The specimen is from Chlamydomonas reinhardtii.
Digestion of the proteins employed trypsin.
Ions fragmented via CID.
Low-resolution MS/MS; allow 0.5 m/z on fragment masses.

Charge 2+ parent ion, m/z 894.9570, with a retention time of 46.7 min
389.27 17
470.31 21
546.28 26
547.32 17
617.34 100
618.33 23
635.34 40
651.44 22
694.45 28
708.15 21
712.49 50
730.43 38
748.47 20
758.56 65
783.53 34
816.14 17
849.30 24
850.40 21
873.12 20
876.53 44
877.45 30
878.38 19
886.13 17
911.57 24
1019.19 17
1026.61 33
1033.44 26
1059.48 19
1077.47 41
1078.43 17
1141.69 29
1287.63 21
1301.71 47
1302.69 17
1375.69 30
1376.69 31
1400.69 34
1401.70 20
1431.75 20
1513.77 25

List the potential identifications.
TGDTLC[+57.0215]DDKAPIILEK, very strong

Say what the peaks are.
389.27,y3+ +LEK
712.49,y6+ +PII
783.53,y7+ +A
911.57,y8+ +K
1026.61,y9+ +D
1141.69,y10+ +D
1301.71,y11+ +C[+57.0215]
651.44,y11++
708.15,y12++ +L
758.56,y13++ +T
816.14,y14++ +D
878.38,b8+
1077.47,b10+ +KA
1287.63,b12+ +PI
1400.69,b13+ +I
1513.77,b14+ +L
694.45,y6-H2O+
470.31,b5-H2O+
1059.48,b10-H2O+
886.13,p-H2O++
1078.43,b10+ 13C
1302.69,y11+ 13C
1401.70,b13+ 13C

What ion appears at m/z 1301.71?
m/z 1301.71 corresponds to y11+, i.e. the last 11 residues (CDDKAPIILEK), charge 1+.

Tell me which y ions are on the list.
y3, y6, y7, y8, y9, y10, y11, y12, y13 and y14.

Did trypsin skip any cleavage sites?
After K9; 1 in total.

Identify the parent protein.
Elongation factor G, chloroplastic (CHLRE_02g076250v5, A0A2K3E076), residues 464 to 479.